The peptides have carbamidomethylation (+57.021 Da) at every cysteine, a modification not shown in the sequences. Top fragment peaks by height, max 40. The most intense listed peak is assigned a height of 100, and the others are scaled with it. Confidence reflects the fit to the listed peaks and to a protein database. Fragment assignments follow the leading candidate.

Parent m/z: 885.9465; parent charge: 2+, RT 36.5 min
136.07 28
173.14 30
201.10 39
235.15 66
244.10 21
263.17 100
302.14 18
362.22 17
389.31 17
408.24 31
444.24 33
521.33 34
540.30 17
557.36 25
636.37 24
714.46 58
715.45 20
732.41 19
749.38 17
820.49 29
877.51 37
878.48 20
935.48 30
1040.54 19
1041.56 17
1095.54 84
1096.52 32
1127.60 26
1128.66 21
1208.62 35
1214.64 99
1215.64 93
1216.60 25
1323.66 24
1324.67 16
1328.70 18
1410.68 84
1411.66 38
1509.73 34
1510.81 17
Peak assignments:
ion	m/z
Imm-Y	136.07
a2	173.14
b2	201.10
a3	302.14
y3	389.31
b4	444.24
b5-NH3	540.30
b5	557.36
y6	714.46
y6 iso1	715.45
y7	877.51
y7 iso1	878.48
y8	1040.54
y9	1127.60
y9 iso1	1128.66
y10	1214.64
y10 iso1	1215.64
Call: SLENISSYYPDIIEK
Probability correct: 99%
Modified residues: none; Cleavages seen: 8 of 14; Protein match: DNA ligase (lig, A9A3K1); Organism: Nitrosopumilus maritimus; Neutral mass: 1769.878 Da; Residues whose order the peaks leave open: S1-L2, E3-N4, P10-I12, I13-K15

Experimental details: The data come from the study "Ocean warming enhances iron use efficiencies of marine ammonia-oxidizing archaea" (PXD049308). Taxonomy: Nitrosopumilus maritimus SCM1. Enzymatic digestion was performed using trypsin. The spectra were recorded on Orbitrap Fusion. MS2 resolution: low (0.5 m/z tolerance).